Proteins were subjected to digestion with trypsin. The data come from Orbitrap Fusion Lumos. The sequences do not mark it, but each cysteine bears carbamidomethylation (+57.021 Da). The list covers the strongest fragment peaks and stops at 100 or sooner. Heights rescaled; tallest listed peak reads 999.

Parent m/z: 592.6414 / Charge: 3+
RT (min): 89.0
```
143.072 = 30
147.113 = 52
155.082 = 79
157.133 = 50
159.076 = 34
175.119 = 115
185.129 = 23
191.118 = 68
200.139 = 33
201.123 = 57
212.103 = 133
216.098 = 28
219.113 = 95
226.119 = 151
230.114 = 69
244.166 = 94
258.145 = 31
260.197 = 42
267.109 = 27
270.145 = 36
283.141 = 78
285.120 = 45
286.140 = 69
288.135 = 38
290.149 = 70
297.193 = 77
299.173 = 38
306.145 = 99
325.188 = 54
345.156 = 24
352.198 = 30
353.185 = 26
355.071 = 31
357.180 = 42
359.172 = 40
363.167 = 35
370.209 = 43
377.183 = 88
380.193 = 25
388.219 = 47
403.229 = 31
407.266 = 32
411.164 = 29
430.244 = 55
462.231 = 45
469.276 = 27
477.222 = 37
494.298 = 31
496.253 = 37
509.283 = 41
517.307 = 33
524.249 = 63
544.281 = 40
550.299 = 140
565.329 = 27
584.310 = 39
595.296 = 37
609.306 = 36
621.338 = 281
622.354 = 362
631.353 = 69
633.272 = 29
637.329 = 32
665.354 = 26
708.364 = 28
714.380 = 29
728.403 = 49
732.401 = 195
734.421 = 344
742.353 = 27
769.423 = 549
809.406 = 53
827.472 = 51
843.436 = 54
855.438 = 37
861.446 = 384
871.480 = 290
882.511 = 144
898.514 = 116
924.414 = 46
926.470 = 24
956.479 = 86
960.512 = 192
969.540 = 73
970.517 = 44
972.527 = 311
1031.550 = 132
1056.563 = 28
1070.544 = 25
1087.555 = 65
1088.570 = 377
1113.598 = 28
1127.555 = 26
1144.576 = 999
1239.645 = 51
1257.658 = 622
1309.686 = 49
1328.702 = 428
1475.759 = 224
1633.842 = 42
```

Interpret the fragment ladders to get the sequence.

The precursor at m/z 592.6414, charge 3+, has a neutral mass of 1774.902 Da.

The y ions, taken from the C-terminus, build up from water plus a proton (19.018):
y1 175.119: +156.101 = R
y2 290.149: +115.030 = D
y3 403.229: +113.080 = L/I
y4 550.299: +147.070 = F
y5 621.338: +71.039 = A
y6 734.421: +113.083 = L/I
y7 871.480: +137.059 = H
y8 972.527: +101.047 = T
y9 1087.555: +115.028 = D
y10 1144.576: +57.021 = G
y11 1257.658: +113.082 = L/I
y12 1328.702: +71.044 = A
y13 1475.759: +147.057 = F
y15 1633.842: +158.083 = maybe A + S, or G + T; order not shown
Final y -> MH+: 142.07 = a gap consistent with A + A

These steps get as far as {142.07}{158.083}FALGDTHLAFLDR, leaving the gaps open. Mass does not tell L from I, so L stands for either.

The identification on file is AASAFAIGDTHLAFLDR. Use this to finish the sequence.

AA weighs 142.074, for the gap of 142.07.
SA weighs 158.069, for the gap of 158.083.
Total: 1774.900 Da calculated, 1774.902 Da from the precursor.

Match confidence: firm, 99%
Explained peaks: int(AI-CO) 157.133, int(AS) 159.076, y1 175.119, int(AI) 185.129, int(AF-CO) 191.118, b3-H2O 212.103, int(AF) 219.113, b3 230.114, b4-H2O 283.141, int(IGD) 286.140, int(SAF-H2O) 288.135, y2 290.149, int(SAF) 306.145, int(THL) 352.198, int(AIGD) 357.180, int(ASAF) 377.183, y3 403.229, int(GDTH) 411.164, y9^2 544.281, y4 550.299, y5 621.338, y6 734.421, y7 871.480, y8 972.527, y9 1087.555, y10-NH3 1127.555, y10 1144.576, y11-H2O 1239.645, y11 1257.658, y12 1328.702, y13 1475.759, y15 1633.842
Probable co-eluting peptide: AGSSLFGASFLK [z=2] - y1 147.113, b3 216.098, y2 260.197, y3 407.266, y4 494.298, y6 622.354, y7 769.423, y8 882.511, y9 969.540, y11 1113.598